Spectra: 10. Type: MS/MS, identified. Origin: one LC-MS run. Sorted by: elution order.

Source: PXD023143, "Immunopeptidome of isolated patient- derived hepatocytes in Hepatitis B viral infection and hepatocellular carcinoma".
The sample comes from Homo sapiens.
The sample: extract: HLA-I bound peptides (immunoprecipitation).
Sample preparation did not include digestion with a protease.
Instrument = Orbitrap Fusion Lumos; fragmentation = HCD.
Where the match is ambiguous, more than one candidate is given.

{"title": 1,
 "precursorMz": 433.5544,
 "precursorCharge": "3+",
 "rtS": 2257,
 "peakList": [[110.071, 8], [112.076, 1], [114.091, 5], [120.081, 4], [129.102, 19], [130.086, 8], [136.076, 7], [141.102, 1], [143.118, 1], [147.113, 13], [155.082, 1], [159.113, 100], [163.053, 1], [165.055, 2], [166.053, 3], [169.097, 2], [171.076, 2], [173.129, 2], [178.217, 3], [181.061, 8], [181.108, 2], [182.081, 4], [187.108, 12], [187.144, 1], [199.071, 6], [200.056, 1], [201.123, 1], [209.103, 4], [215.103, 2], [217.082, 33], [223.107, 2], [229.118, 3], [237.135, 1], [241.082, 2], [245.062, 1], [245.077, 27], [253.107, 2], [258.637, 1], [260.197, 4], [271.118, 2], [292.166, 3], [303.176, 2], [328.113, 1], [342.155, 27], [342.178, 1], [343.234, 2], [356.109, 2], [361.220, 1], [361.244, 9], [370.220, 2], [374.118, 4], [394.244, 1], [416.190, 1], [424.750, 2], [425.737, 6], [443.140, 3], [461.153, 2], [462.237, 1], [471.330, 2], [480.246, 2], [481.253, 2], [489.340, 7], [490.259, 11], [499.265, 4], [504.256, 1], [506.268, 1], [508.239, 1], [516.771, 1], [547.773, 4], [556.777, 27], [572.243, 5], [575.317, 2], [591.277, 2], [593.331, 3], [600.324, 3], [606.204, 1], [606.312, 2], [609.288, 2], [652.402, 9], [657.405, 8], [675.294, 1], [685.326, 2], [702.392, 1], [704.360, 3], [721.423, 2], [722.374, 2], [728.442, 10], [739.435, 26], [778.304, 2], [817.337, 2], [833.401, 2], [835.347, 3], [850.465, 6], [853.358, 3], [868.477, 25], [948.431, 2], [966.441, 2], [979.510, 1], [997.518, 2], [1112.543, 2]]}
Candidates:
  SVDEESYKTLK [0.99]
Monoisotopic mass: 1297.6402 Da | Mass error: +0.9 ppm | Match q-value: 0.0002 | From protein: Arginine/serine-rich coiled-coil protein 2 (RSRC2, Q7L4I2) | Neutral mass: 1297.641 Da
Annotated peaks: {"147.113": "y(1) +K", "260.197": "y(2) +L", "361.244": "y(3) +T", "489.340": "y(4) +K", "652.402": "y(5) +Y", "739.435": "y(6) +S", "370.220": "y(6)^2", "868.477": "y(7) +E", "997.518": "y(8) +E", "499.265": "y(8)^2", "1112.543": "y(9) +D", "556.777": "y(9)^2", "606.312": "y(10)^2 +V", "187.108": "b(2) +SV", "129.102": "y(1)-H2O", "130.086": "y(1)-NH3", "343.234": "y(3)-H2O", "471.330": "y(4)-H2O", "721.423": "y(6)-H2O", "361.220": "y(6)-H2O^2", "850.465": "y(7)-H2O", "425.737": "y(7)-H2O^2", "979.510": "y(8)-H2O", "490.259": "y(8)-H2O^2", "547.773": "y(9)-H2O^2", "169.097": "b(2)-H2O", "159.113": "a(2)", "199.071": "internal-ES-H2O", "215.103": "internal-VD", "217.082": "internal-ES", "245.077": "internal-DE", "292.166": "internal-YK", "356.109": "internal-DEE-H2O", "374.118": "internal-DEE", "461.153": "internal-DEES", "480.246": "internal-SYKT", "508.239": "internal-ESYK", "136.076": "Imm-Y"}

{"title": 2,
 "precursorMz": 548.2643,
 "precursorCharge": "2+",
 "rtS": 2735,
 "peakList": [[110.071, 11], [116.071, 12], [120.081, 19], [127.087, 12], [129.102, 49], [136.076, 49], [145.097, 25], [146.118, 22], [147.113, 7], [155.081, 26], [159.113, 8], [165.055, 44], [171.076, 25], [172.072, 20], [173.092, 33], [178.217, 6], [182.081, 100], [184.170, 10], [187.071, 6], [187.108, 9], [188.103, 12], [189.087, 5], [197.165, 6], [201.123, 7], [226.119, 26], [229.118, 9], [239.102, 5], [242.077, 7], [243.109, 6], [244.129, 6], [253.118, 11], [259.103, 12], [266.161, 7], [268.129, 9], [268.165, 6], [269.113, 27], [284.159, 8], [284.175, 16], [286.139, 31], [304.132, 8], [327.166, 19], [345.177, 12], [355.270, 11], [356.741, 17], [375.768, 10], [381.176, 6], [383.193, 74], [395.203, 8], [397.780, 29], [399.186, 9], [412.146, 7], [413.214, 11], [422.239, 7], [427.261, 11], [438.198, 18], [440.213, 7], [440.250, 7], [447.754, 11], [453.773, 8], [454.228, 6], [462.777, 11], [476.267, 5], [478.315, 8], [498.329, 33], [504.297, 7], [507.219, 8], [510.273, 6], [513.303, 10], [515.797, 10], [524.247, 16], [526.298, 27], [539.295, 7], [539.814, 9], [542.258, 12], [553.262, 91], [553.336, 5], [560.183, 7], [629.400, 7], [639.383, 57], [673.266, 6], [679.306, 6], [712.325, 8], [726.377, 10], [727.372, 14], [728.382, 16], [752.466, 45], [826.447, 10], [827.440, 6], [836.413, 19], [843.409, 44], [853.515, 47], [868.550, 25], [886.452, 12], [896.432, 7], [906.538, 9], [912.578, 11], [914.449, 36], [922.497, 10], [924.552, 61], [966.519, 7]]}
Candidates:
  KIIEEDDAY [0.98]
Monoisotopic mass: 1094.5132 Da | Mass error: +0.8 ppm | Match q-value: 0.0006 | From protein: Guanine nucleotide-binding protein-like 3 (GNL3, Q9BVP2) | Neutral mass: 1094.514 Da
Annotated peaks: {"182.081": "y(1) +Y", "253.118": "y(2) +A", "355.270": "b(3) +KII", "728.382": "b(6) +EED", "843.409": "b(7) +D", "914.449": "b(8) +A", "896.432": "b(8)-H2O", "886.452": "a(8)", "136.076": "Imm-Y"}
Likely co-fragmented peptide: ATATLIIEHK [z=2] - y(1) 147.113, b(2) 173.092, b(3) 244.129, b(4) 345.177, y(3) 413.214, y(4) 526.298, y(5) 639.383, y(6) 752.466, y(7) 853.515, y(8) 924.552

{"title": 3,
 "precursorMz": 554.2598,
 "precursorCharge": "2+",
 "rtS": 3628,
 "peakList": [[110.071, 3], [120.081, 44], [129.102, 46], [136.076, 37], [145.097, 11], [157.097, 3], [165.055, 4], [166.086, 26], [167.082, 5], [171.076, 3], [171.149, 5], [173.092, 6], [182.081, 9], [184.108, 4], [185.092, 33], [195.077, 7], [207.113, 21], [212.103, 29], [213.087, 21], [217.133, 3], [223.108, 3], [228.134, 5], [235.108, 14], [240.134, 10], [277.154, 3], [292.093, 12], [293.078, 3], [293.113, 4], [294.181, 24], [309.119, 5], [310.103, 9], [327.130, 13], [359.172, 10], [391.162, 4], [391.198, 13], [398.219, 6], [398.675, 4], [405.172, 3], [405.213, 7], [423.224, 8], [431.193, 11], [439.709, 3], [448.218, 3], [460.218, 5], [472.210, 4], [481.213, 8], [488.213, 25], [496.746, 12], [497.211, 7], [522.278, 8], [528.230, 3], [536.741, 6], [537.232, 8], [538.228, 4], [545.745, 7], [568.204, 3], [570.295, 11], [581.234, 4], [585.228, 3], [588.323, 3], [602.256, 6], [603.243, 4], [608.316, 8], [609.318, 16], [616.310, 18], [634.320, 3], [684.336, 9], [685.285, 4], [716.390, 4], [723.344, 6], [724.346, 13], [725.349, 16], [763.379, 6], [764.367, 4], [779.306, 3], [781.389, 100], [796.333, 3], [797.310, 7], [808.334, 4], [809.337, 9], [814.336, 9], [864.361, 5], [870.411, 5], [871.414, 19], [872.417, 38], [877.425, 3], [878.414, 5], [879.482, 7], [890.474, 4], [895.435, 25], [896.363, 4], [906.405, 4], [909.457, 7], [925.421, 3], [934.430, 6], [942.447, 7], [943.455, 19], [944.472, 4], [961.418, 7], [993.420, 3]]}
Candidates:
  DPNPNFEKF [0.99]
Monoisotopic mass: 1106.5033 Da | Mass error: +1.6 ppm | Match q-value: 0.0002 | From protein: Thiol S-methyltransferase TMT1A (TMT1A, Q9H8H3) | Neutral mass: 1106.505 Da
Annotated peaks: {"166.086": "y(1) +F", "294.181": "y(2) +K", "423.224": "y(3) +E", "570.295": "y(4) +F", "684.336": "y(5) +N", "781.389": "y(6) +P", "391.198": "y(6)^2", "895.435": "y(7) +N", "448.218": "y(7)^2", "496.746": "y(8)^2 +P", "213.087": "b(2) +DP", "327.130": "b(3) +N", "538.228": "b(5) +PN", "814.336": "b(7) +FE", "277.154": "y(2)-NH3", "405.213": "y(3)-H2O", "763.379": "y(6)-H2O", "764.367": "y(6)-NH3", "877.425": "y(7)-H2O", "439.709": "y(7)-NH3^2", "195.077": "b(2)-H2O", "309.119": "b(3)-H2O", "310.103": "b(3)-NH3", "796.333": "b(7)-H2O", "797.310": "b(7)-NH3", "185.092": "a(2)", "545.745": "precursor-NH3^2", "184.108": "internal-PN-CO", "212.103": "internal-PN", "359.172": "internal-PNF", "391.162": "internal-NFE", "488.213": "internal-PNFE", "616.310": "internal-PNFEK", "120.081": "Imm-F"}

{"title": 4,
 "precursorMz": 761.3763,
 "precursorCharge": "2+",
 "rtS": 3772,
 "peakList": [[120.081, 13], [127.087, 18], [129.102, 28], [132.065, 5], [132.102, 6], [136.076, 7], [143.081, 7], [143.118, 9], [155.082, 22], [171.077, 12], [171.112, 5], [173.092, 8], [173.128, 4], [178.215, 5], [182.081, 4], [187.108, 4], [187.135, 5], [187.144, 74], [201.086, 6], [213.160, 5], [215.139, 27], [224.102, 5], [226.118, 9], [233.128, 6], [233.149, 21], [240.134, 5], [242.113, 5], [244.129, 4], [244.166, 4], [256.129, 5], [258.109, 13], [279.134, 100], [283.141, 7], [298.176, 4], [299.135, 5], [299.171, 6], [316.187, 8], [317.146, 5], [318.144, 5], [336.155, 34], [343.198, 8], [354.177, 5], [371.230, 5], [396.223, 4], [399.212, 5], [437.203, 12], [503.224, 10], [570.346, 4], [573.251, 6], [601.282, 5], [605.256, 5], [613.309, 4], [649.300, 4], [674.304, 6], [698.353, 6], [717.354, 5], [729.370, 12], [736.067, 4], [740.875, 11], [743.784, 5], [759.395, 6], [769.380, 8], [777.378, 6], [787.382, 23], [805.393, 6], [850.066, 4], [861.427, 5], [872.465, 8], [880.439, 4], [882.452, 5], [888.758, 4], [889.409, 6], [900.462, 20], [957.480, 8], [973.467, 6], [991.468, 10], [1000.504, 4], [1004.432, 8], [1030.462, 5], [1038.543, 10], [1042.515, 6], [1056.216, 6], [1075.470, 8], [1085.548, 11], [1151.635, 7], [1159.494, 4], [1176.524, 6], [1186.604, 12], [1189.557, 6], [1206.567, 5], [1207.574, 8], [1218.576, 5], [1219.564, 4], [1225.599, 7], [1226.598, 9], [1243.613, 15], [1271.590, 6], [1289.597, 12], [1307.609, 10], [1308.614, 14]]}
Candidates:
  KEIDDSVLGQTGPY [0.99]
Monoisotopic mass: 1520.7359 Da | Mass error: +1.4 ppm | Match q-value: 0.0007 | From protein: Mitochondrial import inner membrane translocase subunit TIM44 (TIMM44, O43615) | Neutral mass: 1520.738 Da
Annotated peaks: {"182.081": "y(1) +Y", "279.134": "y(2) +P", "336.155": "y(3) +G", "437.203": "y(4) +T", "371.230": "b(3) +KEI", "601.282": "b(5) +DD", "787.382": "b(7) +SV", "900.462": "b(8) +L", "957.480": "b(9) +G", "1085.548": "b(10) +Q", "1186.604": "b(11) +T", "1243.613": "b(12) +G", "318.144": "y(3)-H2O", "605.256": "y(6)-NH3", "717.354": "y(7)-H2O", "240.134": "b(2)-H2O", "769.380": "b(7)-H2O", "882.452": "b(8)-H2O", "1225.599": "b(12)-H2O", "1226.598": "b(12)-NH3", "613.309": "b(12)-H2O^2", "256.129": "internal-TGP", "299.171": "internal-LGQ", "136.076": "Imm-Y"}

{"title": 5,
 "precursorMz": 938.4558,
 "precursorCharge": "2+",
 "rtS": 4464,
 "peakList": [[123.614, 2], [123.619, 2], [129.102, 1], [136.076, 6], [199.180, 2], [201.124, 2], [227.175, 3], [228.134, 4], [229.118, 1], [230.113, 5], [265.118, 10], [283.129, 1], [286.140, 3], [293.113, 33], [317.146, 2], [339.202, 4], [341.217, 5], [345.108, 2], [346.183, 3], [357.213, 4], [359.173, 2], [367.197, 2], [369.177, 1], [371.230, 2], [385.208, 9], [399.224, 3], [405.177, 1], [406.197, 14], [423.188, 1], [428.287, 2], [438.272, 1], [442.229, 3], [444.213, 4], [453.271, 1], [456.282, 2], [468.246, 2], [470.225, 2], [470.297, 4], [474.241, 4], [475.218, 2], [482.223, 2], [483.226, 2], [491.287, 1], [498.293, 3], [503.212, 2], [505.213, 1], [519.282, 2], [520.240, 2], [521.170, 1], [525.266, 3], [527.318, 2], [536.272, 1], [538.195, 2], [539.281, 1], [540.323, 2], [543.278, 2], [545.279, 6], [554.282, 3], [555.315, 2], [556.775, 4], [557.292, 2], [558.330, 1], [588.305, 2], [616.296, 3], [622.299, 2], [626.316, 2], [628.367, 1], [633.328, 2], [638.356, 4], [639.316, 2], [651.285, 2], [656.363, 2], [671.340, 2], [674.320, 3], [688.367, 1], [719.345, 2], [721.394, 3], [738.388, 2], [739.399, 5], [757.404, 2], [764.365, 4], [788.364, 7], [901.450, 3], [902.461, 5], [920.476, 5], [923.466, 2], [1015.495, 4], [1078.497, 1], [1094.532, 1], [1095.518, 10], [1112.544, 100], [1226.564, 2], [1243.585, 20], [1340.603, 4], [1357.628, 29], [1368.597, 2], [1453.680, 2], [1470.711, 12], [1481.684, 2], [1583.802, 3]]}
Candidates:
  YEILNMPNLNEEQRN-[Amidated] [0.99]
Monoisotopic mass: 1874.8945 Da | Mass error: +1.4 ppm | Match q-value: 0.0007 | From protein: Immunoglobulin G-binding protein A (spa, P38507) | Neutral mass: 1874.897 Da
Annotated peaks: {"545.279": "y(4)", "674.320": "y(5) +E", "788.364": "y(6) +N", "901.450": "y(7) +L", "1015.495": "y(8) +N", "1112.544": "y(9) +P", "556.775": "y(9)^2", "1243.585": "y(10) +M", "622.299": "y(10)^2", "1357.628": "y(11) +N", "1470.711": "y(12) +L", "1583.802": "y(13) +I", "293.113": "b(2) +YE", "406.197": "b(3) +I", "519.282": "b(4) +L", "633.328": "b(5) +N", "764.365": "b(6) +M", "1094.532": "y(9)-H2O", "1095.518": "y(9)-NH3", "1226.564": "y(10)-NH3", "1340.603": "y(11)-NH3", "1453.680": "y(12)-NH3", "616.296": "b(5)-NH3", "265.118": "a(2)", "491.287": "a(4)", "199.180": "internal-IL-CO", "227.175": "internal-IL", "228.134": "internal-LN", "341.217": "internal-ILN", "359.173": "internal-LNM", "136.076": "Imm-Y"}

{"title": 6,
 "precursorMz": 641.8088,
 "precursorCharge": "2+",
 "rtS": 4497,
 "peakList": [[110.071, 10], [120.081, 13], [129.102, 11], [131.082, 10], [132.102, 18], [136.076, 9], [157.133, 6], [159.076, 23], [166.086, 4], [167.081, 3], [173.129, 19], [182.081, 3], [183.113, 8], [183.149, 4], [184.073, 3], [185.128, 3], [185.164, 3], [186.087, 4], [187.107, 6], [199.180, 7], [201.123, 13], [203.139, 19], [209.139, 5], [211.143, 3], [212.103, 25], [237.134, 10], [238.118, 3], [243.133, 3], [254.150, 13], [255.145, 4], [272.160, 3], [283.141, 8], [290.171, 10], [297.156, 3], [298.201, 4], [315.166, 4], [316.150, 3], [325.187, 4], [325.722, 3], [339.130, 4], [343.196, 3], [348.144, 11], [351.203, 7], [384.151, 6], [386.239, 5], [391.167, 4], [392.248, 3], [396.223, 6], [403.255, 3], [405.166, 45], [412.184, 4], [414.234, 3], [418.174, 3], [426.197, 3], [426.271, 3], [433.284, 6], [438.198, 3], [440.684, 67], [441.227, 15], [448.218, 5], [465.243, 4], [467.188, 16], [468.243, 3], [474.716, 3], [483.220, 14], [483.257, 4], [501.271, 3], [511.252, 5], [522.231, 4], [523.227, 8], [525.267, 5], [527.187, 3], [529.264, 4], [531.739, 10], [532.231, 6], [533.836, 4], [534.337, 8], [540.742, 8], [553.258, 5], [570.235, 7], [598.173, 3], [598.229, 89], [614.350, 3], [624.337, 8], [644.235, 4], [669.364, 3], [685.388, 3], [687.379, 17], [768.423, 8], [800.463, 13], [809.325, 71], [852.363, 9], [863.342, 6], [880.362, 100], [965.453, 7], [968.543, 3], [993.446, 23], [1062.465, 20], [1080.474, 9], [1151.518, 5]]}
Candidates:
  HVDDMPNALSAL [0.99]
Monoisotopic mass: 1281.6023 Da | Mass error: +0.6 ppm | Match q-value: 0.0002 | From protein: Hemoglobin subunit alpha (HBA1, P69905) | Neutral mass: 1281.603 Da
Annotated peaks: {"132.102": "y(1) +L", "203.139": "y(2) +A", "290.171": "y(3) +S", "403.255": "y(4) +L", "685.388": "y(7) +PNA", "237.134": "b(2) +HV", "467.188": "b(4) +DD", "598.229": "b(5) +M", "348.144": "b(6)^2 +P", "809.325": "b(7) +N", "405.166": "b(7)^2", "880.362": "b(8) +A", "440.684": "b(8)^2", "993.446": "b(9) +L", "1080.474": "b(10) +S", "540.742": "b(10)^2", "1151.518": "b(11) +A", "185.128": "y(2)-H2O", "272.160": "y(3)-H2O", "863.342": "b(8)-NH3", "1062.465": "b(10)-H2O", "531.739": "b(10)-H2O^2", "532.231": "b(10)-NH3^2", "209.139": "a(2)", "570.235": "a(5)", "852.363": "a(8)", "965.453": "a(9)", "131.082": "internal-SA-CO", "159.076": "internal-SA", "173.129": "internal-LS-CO", "183.113": "internal-LS-H2O", "186.087": "internal-NA", "201.123": "internal-LS", "212.103": "internal-PN", "283.141": "internal-PNA", "343.196": "internal-ALSA", "396.223": "internal-PNAL", "483.257": "internal-PNALS", "110.071": "Imm-H"}

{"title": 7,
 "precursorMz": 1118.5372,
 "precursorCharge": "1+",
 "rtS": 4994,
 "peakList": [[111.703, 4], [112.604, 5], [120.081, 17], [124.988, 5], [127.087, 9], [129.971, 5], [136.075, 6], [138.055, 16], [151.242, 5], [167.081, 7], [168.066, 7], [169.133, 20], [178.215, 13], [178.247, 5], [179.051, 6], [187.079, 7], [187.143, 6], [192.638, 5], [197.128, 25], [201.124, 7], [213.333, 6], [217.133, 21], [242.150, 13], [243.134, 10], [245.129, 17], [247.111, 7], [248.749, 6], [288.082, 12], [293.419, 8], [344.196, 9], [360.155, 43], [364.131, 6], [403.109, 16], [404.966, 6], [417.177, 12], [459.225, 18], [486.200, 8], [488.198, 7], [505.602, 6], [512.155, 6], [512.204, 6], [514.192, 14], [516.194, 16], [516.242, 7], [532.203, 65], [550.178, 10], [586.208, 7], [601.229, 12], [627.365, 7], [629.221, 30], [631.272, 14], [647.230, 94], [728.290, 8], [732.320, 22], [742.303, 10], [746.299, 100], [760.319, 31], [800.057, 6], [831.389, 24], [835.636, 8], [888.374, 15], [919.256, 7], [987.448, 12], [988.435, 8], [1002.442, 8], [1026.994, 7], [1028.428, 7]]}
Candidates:
  VPFDGDDIQL [0.99]
Monoisotopic mass: 1117.5292 Da | Mass error: +0.7 ppm | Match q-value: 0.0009 | From protein: Dolichyl-diphosphooligosaccharide--protein glycosyltransferase 48 kDa subunit (DDOST, P39656) | Neutral mass: 1117.530 Da
Annotated peaks: {"197.128": "b(2) +VP", "344.196": "b(3) +F", "459.225": "b(4) +D", "516.242": "b(5) +G", "631.272": "b(6) +D", "746.299": "b(7) +D", "987.448": "b(9) +IQ", "242.150": "y(2)-H2O", "1002.442": "y(9)-NH3", "728.290": "b(7)-H2O", "169.133": "a(2)", "288.082": "internal-DGD", "360.155": "internal-PFD", "403.109": "internal-DGDD", "417.177": "internal-PFDG", "532.203": "internal-PFDGD", "647.230": "internal-PFDGDD", "120.081": "Imm-F"}

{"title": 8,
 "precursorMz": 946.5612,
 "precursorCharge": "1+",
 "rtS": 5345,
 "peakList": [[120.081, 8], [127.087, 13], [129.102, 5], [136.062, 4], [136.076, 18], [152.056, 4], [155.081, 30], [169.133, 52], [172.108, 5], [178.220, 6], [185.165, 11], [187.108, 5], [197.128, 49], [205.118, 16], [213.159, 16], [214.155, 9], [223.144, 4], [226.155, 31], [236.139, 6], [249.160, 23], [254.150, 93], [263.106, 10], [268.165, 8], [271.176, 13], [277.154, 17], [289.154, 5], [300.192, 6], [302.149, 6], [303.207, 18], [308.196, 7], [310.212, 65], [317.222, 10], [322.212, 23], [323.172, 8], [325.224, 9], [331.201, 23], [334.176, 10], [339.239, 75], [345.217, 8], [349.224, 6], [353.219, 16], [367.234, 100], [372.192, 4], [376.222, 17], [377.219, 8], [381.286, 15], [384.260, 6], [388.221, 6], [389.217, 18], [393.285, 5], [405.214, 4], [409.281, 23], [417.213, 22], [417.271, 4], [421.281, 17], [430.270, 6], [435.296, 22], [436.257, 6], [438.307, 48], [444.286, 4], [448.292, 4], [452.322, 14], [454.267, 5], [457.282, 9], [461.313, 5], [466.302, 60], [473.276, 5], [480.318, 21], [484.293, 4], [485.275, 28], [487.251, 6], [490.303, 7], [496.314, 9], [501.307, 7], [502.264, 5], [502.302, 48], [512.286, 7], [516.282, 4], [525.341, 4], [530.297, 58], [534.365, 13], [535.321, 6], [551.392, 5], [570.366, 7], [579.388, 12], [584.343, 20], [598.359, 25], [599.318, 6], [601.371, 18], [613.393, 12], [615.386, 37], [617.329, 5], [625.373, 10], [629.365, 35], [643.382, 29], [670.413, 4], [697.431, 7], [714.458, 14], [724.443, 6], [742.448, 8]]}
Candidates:
  YIGPVLVSV [0.90]
Monoisotopic mass: 945.5535 Da | Mass error: +0.4 ppm | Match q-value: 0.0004 | From protein: Unconventional myosin-Ic (MYO1C, O00159) | Neutral mass: 945.554 Da
Annotated peaks: {"205.118": "y(2) +SV", "417.271": "y(4) +LV", "613.393": "y(6) +PV", "670.413": "y(7) +G", "277.154": "b(2) +YI", "334.176": "b(3) +G", "530.297": "b(5) +PV", "643.382": "b(6) +L", "742.448": "b(7) +V", "187.108": "y(2)-H2O", "512.286": "b(5)-H2O", "625.373": "b(6)-H2O", "724.443": "b(7)-H2O", "249.160": "a(2)", "502.302": "a(5)", "615.386": "a(6)", "714.458": "a(7)", "136.076": "Imm-Y"}

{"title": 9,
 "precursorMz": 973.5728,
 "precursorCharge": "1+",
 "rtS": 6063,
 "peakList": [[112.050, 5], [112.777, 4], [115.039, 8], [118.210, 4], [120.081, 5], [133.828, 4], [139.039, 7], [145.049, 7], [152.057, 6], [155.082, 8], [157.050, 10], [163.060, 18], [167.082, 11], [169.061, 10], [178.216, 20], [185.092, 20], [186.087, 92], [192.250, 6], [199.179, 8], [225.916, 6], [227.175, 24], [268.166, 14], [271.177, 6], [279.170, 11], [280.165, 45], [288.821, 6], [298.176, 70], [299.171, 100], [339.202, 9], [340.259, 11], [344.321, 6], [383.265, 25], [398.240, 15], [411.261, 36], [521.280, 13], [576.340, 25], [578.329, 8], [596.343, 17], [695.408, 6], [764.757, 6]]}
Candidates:
  GQIVPSILF [0.98]
Monoisotopic mass: 972.5644 Da | Mass error: +1.1 ppm | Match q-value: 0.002 | From protein: Importin-8 (IPO8, O15397) | Neutral mass: 972.566 Da
Annotated peaks: {"279.170": "y(2) +LF", "576.340": "y(5) +PSI", "186.087": "b(2) +GQ", "299.171": "b(3) +I", "398.240": "b(4) +V", "695.408": "b(7) +PSI", "271.177": "a(3)", "280.165": "internal-PSI-H2O", "298.176": "internal-PSI", "411.261": "internal-PSIL", "120.081": "Imm-F"}

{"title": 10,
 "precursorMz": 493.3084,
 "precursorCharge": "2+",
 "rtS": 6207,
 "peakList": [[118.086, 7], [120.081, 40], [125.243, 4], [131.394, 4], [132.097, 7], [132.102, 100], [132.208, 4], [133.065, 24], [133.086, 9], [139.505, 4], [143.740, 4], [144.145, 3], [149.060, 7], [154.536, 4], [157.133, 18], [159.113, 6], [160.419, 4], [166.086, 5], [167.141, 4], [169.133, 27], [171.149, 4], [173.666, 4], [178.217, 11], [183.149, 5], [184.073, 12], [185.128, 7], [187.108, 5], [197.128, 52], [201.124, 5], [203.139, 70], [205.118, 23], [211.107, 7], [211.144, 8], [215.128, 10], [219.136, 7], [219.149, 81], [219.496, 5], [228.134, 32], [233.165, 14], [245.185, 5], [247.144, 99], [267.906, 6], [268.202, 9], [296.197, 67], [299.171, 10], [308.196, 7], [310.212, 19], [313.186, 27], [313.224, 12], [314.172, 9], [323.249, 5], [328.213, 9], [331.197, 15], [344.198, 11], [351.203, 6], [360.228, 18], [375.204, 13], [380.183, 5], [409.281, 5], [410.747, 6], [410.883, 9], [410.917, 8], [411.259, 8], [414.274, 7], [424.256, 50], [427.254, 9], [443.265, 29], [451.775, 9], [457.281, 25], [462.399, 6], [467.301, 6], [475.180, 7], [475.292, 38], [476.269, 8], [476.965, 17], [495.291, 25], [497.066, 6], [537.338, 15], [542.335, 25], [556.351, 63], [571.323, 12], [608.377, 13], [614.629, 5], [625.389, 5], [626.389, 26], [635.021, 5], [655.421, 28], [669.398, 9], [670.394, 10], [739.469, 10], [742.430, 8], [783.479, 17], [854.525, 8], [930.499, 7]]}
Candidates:
  FVIPVVQAL [0.99]
Monoisotopic mass: 984.6008 Da | Mass error: +1.5 ppm | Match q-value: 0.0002 | From protein: ATP-dependent RNA helicase DDX51 (DDX51, Q8N8A6) | Neutral mass: 984.602 Da
Annotated peaks: {"132.102": "y(1) +L", "203.139": "y(2) +A", "331.197": "y(3) +Q", "626.389": "y(6) +PVV", "739.469": "y(7) +I", "247.144": "b(2) +FV", "360.228": "b(3) +I", "457.281": "b(4) +P", "556.351": "b(5) +V", "655.421": "b(6) +V", "783.479": "b(7) +Q", "854.525": "b(8) +A", "185.128": "y(2)-H2O", "313.186": "y(3)-H2O", "314.172": "y(3)-NH3", "219.149": "a(2)", "296.197": "internal-PVV", "299.171": "internal-VQA", "310.212": "internal-VIP", "409.281": "internal-VIPV", "424.256": "internal-PVVQ", "495.291": "internal-PVVQA", "120.081": "Imm-F"}